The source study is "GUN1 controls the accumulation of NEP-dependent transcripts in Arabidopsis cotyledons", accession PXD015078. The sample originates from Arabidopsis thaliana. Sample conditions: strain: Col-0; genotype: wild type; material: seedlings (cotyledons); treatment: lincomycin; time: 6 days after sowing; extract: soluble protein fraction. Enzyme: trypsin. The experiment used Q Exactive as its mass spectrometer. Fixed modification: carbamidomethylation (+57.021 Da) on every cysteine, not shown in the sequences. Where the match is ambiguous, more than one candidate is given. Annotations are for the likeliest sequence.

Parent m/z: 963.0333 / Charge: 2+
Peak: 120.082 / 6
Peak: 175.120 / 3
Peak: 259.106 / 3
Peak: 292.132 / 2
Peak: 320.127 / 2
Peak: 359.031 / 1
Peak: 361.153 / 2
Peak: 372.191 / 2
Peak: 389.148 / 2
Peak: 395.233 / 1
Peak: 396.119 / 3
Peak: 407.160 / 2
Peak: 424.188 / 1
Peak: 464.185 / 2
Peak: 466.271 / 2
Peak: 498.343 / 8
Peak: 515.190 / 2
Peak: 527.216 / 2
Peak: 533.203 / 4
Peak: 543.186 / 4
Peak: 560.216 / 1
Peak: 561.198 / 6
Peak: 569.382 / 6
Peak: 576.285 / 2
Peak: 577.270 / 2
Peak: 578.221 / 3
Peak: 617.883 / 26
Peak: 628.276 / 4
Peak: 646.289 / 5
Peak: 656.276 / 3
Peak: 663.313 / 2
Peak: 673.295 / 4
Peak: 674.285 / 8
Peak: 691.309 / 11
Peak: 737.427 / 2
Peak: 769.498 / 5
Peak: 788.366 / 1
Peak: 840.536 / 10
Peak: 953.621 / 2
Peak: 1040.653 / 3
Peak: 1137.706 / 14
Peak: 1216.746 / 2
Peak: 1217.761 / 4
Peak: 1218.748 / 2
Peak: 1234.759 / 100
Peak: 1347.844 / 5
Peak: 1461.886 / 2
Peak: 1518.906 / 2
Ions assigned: 120.082 -> imm F, 175.120 -> y1, 259.106 -> int(SGN), 292.132 -> a3, 320.127 -> b3, 372.191 -> int(SGNL), 389.148 -> b4-H2O, 395.233 -> int(LPPS), 407.160 -> b4, 464.185 -> b5, 466.271 -> int(PPSIA), 498.343 -> y4, 560.216 -> b6-H2O, 561.198 -> b6-NH3, 569.382 -> y5, 578.221 -> b6, 617.883 -> y12 2+, 663.313 -> a7, 673.295 -> b7-H2O, 674.285 -> b7-NH3, 691.309 -> b7, 769.498 -> y7, 788.366 -> b8, 840.536 -> y8, 953.621 -> y9, 1040.653 -> y10, 1137.706 -> y11, 1216.746 -> y12-H2O, 1234.759 -> y12, 1347.844 -> y13, 1461.886 -> y14, 1518.906 -> y15
ID: N(+0.98)GFSGNLPPSIASLAPILR
ID confidence: highly likely
Formula: C87H141N23O26
Theoretical neutral mass: 1924.0418 Da
Matched intensity: 85%
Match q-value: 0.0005